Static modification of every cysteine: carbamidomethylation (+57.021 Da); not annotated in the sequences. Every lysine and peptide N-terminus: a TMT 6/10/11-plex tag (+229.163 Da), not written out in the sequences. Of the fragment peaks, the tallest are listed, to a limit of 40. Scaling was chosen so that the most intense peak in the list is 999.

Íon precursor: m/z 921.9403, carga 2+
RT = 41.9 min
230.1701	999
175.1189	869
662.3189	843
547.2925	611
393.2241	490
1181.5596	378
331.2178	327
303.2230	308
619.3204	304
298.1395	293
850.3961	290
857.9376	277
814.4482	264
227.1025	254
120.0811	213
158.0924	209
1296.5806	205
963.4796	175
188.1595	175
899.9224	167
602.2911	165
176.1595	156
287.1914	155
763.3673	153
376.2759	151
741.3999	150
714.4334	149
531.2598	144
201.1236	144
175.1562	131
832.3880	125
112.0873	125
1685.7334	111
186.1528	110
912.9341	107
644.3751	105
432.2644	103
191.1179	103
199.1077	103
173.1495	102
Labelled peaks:
- R-NH3 immonium, 112.0873
- F immonium, 120.0811
- y(1)-NH3, 158.0924
- y(1), 175.1189
- internal-TP, 199.1077
- internal-SL, 201.1236
- internal-PE, 227.1025
- intact tag, 230.1701
- internal-PEA, 298.1395
- a(1), 303.2230
- b(1), 331.2178
- y(3), 393.2241
- b(2), 432.2644
- b(3), 547.2925
- y(5)-NH3, 602.2911
- y(5), 619.3204
- b(4), 662.3189
- b(5), 763.3673
- b(6)-H2O, 832.3880
- b(6), 850.3961
- parent-H2O(2+), 912.9341
- b(7), 963.4796
- y(10), 1181.5596
- y(11), 1296.5806
Best candidate: TTDDTSLCTPEAFR
How sure: 99%
Chemical formula: C74[13C]4H124N19[15N]O29S; Calculated mass: 1841.8668 Da; Intensity explained: 76%; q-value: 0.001; Protein match: Diacylglycerol kinase alpha (Dgka, O88673); Protein positions: 350-363

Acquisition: The specimen is from Mus musculus. Sample details: strain: C57BL/6 background; material: tibialis anterior muscle; health: mixed: healthy and Duchenne muscular dystrophy models; time: 16 weeks of age; multiplexed genotypes: wild type, mdx, mdx52 (3 mice each); fraction: IEF fraction 08. Digestion was done with trypsin. The instrument was Q Exactive, and the fragmentation method was HCD.